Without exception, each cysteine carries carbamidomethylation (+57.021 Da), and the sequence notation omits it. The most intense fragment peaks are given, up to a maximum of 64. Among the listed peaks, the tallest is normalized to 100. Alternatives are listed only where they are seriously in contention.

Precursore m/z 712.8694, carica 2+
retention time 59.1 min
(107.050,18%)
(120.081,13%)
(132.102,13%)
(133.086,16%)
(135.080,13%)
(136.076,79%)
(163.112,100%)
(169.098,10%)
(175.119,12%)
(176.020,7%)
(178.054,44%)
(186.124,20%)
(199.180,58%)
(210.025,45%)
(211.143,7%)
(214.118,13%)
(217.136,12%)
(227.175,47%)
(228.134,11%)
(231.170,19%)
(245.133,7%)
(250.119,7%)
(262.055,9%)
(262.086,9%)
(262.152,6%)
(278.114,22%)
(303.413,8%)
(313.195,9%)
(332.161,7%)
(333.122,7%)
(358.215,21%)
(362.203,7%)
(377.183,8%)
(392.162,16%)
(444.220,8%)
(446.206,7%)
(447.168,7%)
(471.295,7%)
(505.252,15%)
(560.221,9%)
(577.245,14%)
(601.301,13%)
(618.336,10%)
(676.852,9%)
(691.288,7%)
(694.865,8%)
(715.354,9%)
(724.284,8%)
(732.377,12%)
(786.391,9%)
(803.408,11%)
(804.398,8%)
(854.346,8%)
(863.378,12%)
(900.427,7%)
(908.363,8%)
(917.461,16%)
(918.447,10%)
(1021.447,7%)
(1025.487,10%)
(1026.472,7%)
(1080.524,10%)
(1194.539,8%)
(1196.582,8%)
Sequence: LIMLM[Oxidation]NANYNVI (99%)
Error: +2.7 ppm
Bonds covered: 10 of 11
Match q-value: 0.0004
Labelled peaks: 132.102 (y1) | 136.076 (Imm-Y) | 199.180 (a2) | 227.175 (b2) | 231.170 (y2) | 333.122 (internal M[Oxidation]NA) | 358.215 (b3) | 377.183 (internal YNV) | 446.206 (internal LM[Oxidation]NA) | 447.168 (internal M[Oxidation]NAN) | 471.295 (b4) | 505.252 (internal IMLM[Oxidation]) | 618.336 (b5) | 715.354 (b6-NH3) | 732.377 (b6) | 786.391 (b7-NH3) | 803.408 (b7) | 900.427 (b8-NH3) | 917.461 (b8) | 1080.524 (b9)

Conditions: Proteolysis was carried out with trypsin. These are HCD spectra acquired on Q Exactive.